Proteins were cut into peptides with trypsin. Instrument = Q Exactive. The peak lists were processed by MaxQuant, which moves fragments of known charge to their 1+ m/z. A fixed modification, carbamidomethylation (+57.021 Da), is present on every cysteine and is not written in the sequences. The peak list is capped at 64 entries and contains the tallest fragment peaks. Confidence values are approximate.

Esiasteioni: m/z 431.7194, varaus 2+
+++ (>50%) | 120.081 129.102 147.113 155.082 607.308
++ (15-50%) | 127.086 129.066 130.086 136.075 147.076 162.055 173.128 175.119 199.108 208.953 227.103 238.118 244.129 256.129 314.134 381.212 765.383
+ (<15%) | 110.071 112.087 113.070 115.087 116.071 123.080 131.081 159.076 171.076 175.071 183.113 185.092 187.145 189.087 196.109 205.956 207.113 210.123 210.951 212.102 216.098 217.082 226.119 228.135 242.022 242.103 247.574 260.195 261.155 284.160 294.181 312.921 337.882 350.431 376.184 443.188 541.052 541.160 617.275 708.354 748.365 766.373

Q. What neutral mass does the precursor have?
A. Neutral mass = 2 × (m/z − 1.00728) = 861.424 Da.

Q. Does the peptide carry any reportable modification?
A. Negative.

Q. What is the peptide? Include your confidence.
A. PGTPESFK
Confidence: 0.99

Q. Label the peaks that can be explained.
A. y1 147.113 | y2 294.181 | y3 381.212 | y5 607.308 | y6 708.354 | y7 765.383 | b2 155.082 | b3 256.129 | y1-H2O 129.102 | y1-NH3 130.086 | b3-H2O 238.118 | a2 127.086 | a3 228.135 | int(GT-CO) 131.081 | int(GT) 159.076 | int(ES-CO) 189.087 | int(TP) 199.108 | int(ES) 217.082 | int(PE) 227.103 | int(PES) 314.134 | F immonium 120.081

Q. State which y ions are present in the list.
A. y1, y2, y3, y5, y6 and y7.

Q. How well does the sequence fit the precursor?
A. The theoretical m/z is 431.7189, which gives an error of +1.2 ppm.